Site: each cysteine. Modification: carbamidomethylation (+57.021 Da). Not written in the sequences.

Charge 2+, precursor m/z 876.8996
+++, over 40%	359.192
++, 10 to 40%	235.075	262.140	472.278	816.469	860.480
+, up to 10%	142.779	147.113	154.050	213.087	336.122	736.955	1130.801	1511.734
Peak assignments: 147.113 (y1) | 213.087 (internal-PD) | 235.075 (b2) | 262.140 (y2) | 336.122 (b3) | 359.192 (y3) | 472.278 (y4)
Assignment: SM(+15.99)TWDCASQVVIPDK (confidence 90%)
Mods: oxidation on M2
Formula: C74H117N19O26S2
Calculated mass: 1751.7859 Da
Matched intensity: 73%
Bond coverage: 6 of 14
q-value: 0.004
Source protein: Elongation factor Tu (LOC113491704, A0A7E5V8K9)
Neutral mass: 1751.785 Da
Specificity: one end was not made by the enzyme
Order not fixed by the main ion series: S1-M2, W4-V11

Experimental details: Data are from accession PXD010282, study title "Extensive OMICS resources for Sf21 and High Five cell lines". Species listed for the study: Spodoptera frugiperda and Trichoplusia ni. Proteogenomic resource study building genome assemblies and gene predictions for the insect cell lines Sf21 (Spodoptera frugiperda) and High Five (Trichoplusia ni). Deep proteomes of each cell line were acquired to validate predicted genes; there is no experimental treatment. Sample conditions: strain: High Five; material: cells; extract: tryptic peptides, high pH reversed-phase prefractionated; method: MaxQuant Andromeda peak list, HCD FTMS. Proteins were subjected to digestion with trypsin. Fragments with a clear isotope pattern were recalculated as singly charged ions.